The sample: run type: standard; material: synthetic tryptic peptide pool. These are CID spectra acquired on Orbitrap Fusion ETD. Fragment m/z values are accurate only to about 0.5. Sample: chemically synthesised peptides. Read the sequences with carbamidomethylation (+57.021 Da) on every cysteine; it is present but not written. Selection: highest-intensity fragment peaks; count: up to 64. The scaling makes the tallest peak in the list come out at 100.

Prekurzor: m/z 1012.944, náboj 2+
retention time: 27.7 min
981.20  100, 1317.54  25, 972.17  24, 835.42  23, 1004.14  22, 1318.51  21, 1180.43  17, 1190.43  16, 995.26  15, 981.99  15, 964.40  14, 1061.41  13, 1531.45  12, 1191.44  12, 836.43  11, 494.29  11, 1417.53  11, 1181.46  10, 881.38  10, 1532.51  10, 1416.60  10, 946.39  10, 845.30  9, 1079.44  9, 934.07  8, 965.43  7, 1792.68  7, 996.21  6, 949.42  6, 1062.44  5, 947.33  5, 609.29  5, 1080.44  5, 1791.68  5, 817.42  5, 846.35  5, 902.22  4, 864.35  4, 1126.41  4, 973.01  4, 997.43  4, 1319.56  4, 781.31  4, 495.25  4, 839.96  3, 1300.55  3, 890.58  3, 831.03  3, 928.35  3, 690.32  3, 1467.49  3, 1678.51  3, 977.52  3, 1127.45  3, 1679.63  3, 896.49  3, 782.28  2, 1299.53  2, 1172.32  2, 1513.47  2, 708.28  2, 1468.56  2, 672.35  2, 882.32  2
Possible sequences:
* ASSM(+15.99)SEVHTDEPEDFISK 99%
Mods: oxidation on M4
Share of listed intensity explained: 57%
Bonds covered: 13 of 17
Observed mass: 2023.873 Da
Order taken from the database: M4-E6, P12-E13, S17-K18
Interpreted peaks:
981.20  100 [?], 1317.54  25 [y11], 972.17  24 [?], 835.42  23 [y7], 1004.14  22 [precursor-H2O++], 1318.51  21 [y11 iso1], 1180.43  17 [y10], 1190.43  16 [b11], 995.26  15 [?], 981.99  15 [?], 964.40  14 [y8], 1061.41  13 [b10], 1531.45  12 [b14], 1191.44  12 [b11 iso1], 836.43  11 [y7 iso1], 494.29  11 [y4], 1417.53  11 [?], 1181.46  10 [y10 iso1], 881.38  10 [y15-H2O++], 1532.51  10 [b14 iso1], 1416.60  10 [y12], 946.39  10 [b9], 845.30  9 [b8], 1079.44  9 [y9], 934.07  8 [y16++], 965.43  7 [y8 iso1], 1792.68  7 [?], 996.21  6 [?], 949.42  6 [?], 1062.44  5 [?], 947.33  5 [?], 609.29  5 [y5], 1080.44  5 [y9 iso1], 1791.68  5 [b16], 817.42  5 [?], 846.35  5 [b8 iso1], 902.22  4 [?], 864.35  4 [?], 1126.41  4 [?], 973.01  4 [?], 997.43  4 [?], 1319.56  4 [?], 781.31  4 [?], 495.25  4 [y4 iso1], 839.96  3 [?], 1300.55  3 [y11-NH3], 890.58  3 [y15++], 831.03  3 [?], 928.35  3 [b9-H2O], 690.32  3 [b7-H2O], 1467.49  3 [?], 1678.51  3 [b15], 977.52  3 [y17++], 1127.45  3 [?], 1679.63  3 [b15 iso1], 896.49  3 [?], 782.28  2 [?], 1299.53  2 [y11-H2O], 1172.32  2 [b11-H2O], 1513.47  2 [b14-H2O], 708.28  2 [b7], 1468.56  2 [?], 672.35  2 [?], 882.32  2 [?]